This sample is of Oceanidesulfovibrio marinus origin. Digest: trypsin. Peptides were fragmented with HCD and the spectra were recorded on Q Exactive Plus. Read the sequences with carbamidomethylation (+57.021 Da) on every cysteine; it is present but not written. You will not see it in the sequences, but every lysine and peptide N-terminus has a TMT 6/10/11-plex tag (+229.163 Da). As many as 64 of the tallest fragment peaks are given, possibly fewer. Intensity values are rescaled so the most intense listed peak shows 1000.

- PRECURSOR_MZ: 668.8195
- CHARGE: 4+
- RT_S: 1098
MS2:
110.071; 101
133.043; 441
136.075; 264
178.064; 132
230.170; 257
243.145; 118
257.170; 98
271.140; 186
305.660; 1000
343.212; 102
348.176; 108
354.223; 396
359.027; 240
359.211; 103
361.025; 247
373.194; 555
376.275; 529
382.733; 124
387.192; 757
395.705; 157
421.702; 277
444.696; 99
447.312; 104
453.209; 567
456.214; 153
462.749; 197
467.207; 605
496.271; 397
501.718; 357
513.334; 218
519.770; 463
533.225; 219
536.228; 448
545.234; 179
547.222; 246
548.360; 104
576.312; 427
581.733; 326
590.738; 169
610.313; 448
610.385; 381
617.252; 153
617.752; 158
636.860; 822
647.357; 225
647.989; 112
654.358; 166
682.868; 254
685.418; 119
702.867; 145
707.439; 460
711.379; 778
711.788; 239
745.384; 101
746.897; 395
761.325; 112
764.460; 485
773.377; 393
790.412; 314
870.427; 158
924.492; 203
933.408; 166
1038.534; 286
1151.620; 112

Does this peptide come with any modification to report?
No, none to report.

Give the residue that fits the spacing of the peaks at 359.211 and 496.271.
Between the peaks lies a gap of 137.060, matching histidine (H), for which the residue mass is 137.059.

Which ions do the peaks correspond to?
y1 at 376.275, y2 at 513.334, y2++ at 257.170, y3 at 610.385, y4 at 707.439, y4++ at 354.223, y5 at 764.460, y5++ at 382.733, y6 at 924.492, y6++ at 462.749, y7 at 1038.534, y7++ at 519.770, y8 at 1151.620, y8++ at 576.312, y10++ at 654.358, y11++ at 682.868, y12++ at 711.379, y13++ at 746.897, y14++ at 790.412, y15++ at 870.427, b1 at 359.211, b2 at 496.271, b3 at 610.313, b3++ at 305.660, b4 at 773.377, b4++ at 387.192, b5 at 933.408, b5++ at 467.207, b6++ at 547.222, b7++ at 590.738, b11++ at 711.788, b12++ at 761.325, y12-NH3++ at 702.867, b7-H2O++ at 581.733, b8-H2O++ at 617.252, a4 at 745.384, int(GGGV) at 271.140, immonium H at 110.071, immonium C(cam) at 133.043, immonium Y at 136.075, tag ion at 230.170, b8-H2O++ M+1 at 617.752

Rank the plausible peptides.
EHNYCCSAGGGVINCGPPHK
Conf.: very high, 99%
Not ruled out: none

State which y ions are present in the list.
y1, y2, y3, y4, y5, y6, y7, y8, y10, y11, y12, y13, y14 and y15.